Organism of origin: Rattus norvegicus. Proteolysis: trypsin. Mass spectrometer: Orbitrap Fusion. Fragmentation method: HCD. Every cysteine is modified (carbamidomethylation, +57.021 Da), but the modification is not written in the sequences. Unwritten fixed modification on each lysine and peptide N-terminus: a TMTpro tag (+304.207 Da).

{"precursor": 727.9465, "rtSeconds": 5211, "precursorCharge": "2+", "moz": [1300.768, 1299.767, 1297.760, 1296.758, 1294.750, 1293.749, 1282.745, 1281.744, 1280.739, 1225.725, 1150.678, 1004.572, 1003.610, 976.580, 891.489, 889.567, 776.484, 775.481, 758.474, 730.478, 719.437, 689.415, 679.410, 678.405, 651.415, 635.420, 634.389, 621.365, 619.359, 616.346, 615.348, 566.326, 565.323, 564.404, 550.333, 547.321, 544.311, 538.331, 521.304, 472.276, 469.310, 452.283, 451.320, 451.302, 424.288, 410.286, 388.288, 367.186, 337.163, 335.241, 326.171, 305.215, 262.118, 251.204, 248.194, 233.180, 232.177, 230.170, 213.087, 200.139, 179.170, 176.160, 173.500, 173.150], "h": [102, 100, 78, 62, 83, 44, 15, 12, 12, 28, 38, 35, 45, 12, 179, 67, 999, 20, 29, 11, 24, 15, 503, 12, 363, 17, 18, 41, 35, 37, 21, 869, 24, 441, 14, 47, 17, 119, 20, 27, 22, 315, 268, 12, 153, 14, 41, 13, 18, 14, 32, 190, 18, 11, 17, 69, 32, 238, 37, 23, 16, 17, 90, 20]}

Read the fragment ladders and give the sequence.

Precursor record: m/z 727.9465 | charge 2+ | neutral mass 1453.878 Da.

Stepping through the y ions from the C-terminus, beginning from water plus a proton (19.018):
y1 451.320: +432.302 = K(+304.21)
y2 564.404: +113.084 = L/I
y4 776.484: +212.080 = perhaps D + P (order unknown)
y5 889.567: +113.083 = L/I
y6 1003.610: +114.043 = N
From: last y ion; to: whole peptide (MH+); difference: 451.28 = F with the terminal +304.21

The b ions, taken from the N-terminus, build up from a proton (1.007):
b1 452.283: +451.276 = F with the terminal +304.21
b2 566.326: +114.043 = N
b3 679.410: +113.084 = L/I
b5 891.489: +212.079 = perhaps D + P (order unknown)
b6 1004.572: +113.083 = L/I
From: last b ion; to: whole peptide (MH+ - H2O); difference: 432.30 = K(+304.21)

These singly charged ions give only part of the sequence: FNL[212.079 Da]LK. Mass does not tell L from I, so L stands for either.

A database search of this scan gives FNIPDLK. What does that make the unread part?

The gap of 212.079 is PD, calculated 212.080.
The whole peptide comes to 1453.879 Da, against 1453.878 measured.

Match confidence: 95%
Assigned peaks: y4 at 776.484; b2 at 566.326; b3 at 679.410; y2 at 564.404; a3 at 651.415; b1 at 452.283; y1 at 451.320; whole tag at 305.215; b5 at 891.489; a1 at 424.288; a2 at 538.331; y5 at 889.567; y6 at 1003.610; int. PD at 213.087; b6 at 1004.572; int. IPD at 326.171; y4-H2O at 758.474; p-NH3²⁺ at 719.437; a6 at 976.580